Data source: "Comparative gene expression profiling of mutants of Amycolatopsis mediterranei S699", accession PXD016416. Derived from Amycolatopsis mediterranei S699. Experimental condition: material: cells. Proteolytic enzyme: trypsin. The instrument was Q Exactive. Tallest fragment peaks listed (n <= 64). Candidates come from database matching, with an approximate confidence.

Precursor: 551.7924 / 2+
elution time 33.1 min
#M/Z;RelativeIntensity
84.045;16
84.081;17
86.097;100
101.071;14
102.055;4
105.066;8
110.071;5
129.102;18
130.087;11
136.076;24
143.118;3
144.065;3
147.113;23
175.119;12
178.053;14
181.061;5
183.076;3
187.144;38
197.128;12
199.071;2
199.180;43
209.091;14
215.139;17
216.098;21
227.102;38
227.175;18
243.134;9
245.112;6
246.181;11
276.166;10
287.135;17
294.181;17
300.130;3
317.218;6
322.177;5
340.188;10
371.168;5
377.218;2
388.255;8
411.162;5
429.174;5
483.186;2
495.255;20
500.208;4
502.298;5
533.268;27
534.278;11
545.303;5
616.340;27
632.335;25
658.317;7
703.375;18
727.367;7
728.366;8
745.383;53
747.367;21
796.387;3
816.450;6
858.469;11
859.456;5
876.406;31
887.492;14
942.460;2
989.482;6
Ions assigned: [(84.05, "immonium E-H2O"), (86.10, "immonium L/I"), (102.06, "immonium E"), (175.12, "y1"), (199.18, "a2"), (227.18, "b2"), (276.17, "y2"), (495.26, "y9^2"), (533.27, "y5"), (632.34, "y6"), (747.37, "y7"), (876.41, "y8"), (989.48, "y9")]
Best match: LLEDVGAETR - almost certain, 99%
Mods: none; Elemental formula: C46H79N13O18; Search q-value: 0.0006; Observed mass: 1101.570 Da; Residues the ladder does not order: G6-E8